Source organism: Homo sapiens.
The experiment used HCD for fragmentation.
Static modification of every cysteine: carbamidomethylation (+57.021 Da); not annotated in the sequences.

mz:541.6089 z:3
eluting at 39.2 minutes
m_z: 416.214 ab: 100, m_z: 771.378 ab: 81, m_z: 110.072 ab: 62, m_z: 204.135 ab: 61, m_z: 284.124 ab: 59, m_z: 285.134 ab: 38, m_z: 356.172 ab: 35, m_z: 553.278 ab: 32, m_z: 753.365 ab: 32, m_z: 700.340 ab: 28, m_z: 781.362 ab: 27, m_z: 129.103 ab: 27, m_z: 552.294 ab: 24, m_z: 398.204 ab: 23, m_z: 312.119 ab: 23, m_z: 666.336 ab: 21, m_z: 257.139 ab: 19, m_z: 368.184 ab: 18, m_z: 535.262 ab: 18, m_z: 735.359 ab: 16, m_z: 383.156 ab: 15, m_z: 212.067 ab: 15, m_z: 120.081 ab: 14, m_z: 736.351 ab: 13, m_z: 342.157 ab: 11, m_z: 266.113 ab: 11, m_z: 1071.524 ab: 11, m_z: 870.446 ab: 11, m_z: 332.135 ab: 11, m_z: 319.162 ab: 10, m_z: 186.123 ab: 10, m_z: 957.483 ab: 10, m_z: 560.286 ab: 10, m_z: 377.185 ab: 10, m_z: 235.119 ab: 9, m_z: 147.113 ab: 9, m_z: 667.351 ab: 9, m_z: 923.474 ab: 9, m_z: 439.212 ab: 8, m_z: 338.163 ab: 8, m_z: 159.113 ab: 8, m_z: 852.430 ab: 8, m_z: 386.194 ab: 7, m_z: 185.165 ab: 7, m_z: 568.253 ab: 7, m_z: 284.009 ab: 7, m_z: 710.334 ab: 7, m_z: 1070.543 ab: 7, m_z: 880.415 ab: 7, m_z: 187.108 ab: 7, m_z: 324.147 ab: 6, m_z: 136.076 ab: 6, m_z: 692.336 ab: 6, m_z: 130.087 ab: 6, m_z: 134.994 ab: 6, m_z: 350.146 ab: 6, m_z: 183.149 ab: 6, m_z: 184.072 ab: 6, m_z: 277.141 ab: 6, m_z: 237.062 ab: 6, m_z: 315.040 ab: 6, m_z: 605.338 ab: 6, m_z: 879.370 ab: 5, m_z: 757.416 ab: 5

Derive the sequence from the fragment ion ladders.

The 3+ precursor at m/z 541.6089 corresponds to a neutral mass of 1621.805 Da.

y-ion ladder, read starting at the C-terminus, from H2O plus a proton (19.018):
y1 147.113: +128.095 = K
y2 204.135: +57.022 = G
y3 319.162: +115.027 = D
y4 416.214: +97.052 = P
y5 553.278: +137.064 = H
y6 700.340: +147.062 = F
y7 771.378: +71.038 = A
y8 870.446: +99.068 = V
y9 957.483: +87.037 = S
y10 1071.524: +114.041 = N
From the last y ion to the intact peptide (MH+): 551.29 = an open gap

b series, N-terminal residue first, counted from a proton (1.007):
b2 285.134: +284.127 = tentatively F + H, order unknown
b3 342.157: +57.023 = G
b4 439.212: +97.055 = P
b5 552.294: +113.082 = L/I
b6 666.336: +114.042 = N
b7 753.365: +87.029 = S
b8 852.430: +99.065 = V
b9 923.474: +71.044 = A
b10 1070.543: +147.069 = F

The steps fix (284.127 Da)GPLNSVAFHPDGK, where a mass stands for residues that they leave open. L = Leu or Ile.

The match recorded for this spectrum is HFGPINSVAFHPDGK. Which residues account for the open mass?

Gap 284.127 -> HF (284.127)
Its calculated mass is 1621.800 Da, and the precursor gives 1621.805.

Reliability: confident
Fragment ions: 110.072 is Imm-H, 120.081 is Imm-F, 129.103 is y1-H2O, 130.087 is y1-NH3, 147.113 is y1, 186.123 is y2-H2O, 187.108 is y2-NH3, 204.135 is y2, 235.119 is internal-HP, 257.139 is a2, 277.141 is y5 2+, 285.134 is b2, 319.162 is y3, 324.147 is b3-H2O, 342.157 is b3, 350.146 is internal-HPD, 356.172 is internal-AFH, 368.184 is b7-H2O 2+, 377.185 is b7 2+, 386.194 is y7 2+, 398.204 is y4-H2O, 416.214 is y4, 439.212 is b4, 535.262 is y5-H2O, 552.294 is b5, 553.278 is y5, 666.336 is b6, 700.340 is y6, 735.359 is b7-H2O, 753.365 is b7, 771.378 is y7, 852.430 is b8, 870.446 is y8, 923.474 is b9, 957.483 is y9, 1070.543 is b10, 1071.524 is y10